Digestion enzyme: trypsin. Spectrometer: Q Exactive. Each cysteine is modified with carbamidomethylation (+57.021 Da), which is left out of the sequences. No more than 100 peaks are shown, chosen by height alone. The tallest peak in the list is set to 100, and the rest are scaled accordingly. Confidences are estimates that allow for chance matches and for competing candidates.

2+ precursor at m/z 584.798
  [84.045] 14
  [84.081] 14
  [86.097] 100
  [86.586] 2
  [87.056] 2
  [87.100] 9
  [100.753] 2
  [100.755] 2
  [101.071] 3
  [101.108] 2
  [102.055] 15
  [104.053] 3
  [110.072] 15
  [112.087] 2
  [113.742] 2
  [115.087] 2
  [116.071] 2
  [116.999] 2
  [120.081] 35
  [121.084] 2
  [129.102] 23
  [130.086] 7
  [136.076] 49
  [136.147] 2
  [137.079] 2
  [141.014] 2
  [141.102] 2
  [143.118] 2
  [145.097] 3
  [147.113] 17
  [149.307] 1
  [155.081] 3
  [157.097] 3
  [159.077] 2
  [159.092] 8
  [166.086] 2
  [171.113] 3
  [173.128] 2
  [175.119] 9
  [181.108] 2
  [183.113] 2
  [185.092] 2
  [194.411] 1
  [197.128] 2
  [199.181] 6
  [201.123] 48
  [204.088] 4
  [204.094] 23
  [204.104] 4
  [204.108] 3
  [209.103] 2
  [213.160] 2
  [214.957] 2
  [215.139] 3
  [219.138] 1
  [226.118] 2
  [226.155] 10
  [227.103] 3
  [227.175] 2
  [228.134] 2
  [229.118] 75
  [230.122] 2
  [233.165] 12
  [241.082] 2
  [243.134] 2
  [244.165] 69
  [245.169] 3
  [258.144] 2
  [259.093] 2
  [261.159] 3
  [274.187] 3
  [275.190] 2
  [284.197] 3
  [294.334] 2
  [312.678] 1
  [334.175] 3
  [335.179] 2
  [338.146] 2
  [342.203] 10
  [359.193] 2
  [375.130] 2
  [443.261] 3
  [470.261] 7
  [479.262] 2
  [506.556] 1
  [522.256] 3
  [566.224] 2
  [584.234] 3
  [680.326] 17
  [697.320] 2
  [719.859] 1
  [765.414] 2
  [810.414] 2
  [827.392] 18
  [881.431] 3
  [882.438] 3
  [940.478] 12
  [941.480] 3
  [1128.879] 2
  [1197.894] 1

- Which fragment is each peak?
  147.113 y1 | 244.165 y2 | 359.193 y3 | 522.256 y4 | 680.326 y6 | 827.392 y7 | 940.478 y8 | 229.118 b2 | 342.203 b3 | 129.102 y1-H2O | 130.086 y1-NH3 | 226.155 y2-H2O | 201.123 a2 | 159.077 internal GT | 215.139 internal EL-CO | 233.165 internal LF-CO | 243.134 internal EL | 261.159 internal LF | 84.045 imm E-H2O | 84.081 imm K-NH3 | 86.097 imm L/I | 101.108 imm K | 102.055 imm E | 120.081 imm F | 136.076 imm Y | 87.100 imm L/I 13C | 121.084 imm F 13C | 137.079 imm Y 13C | 230.122 b2 13C | 245.169 y2 13C | 941.480 y8 13C

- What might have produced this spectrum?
  VELFGTYDPK (prob. 0.99)

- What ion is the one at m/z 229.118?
  m/z: 229.118 | Ion: b2 | Description: the first 2 residues (VE), charge 1+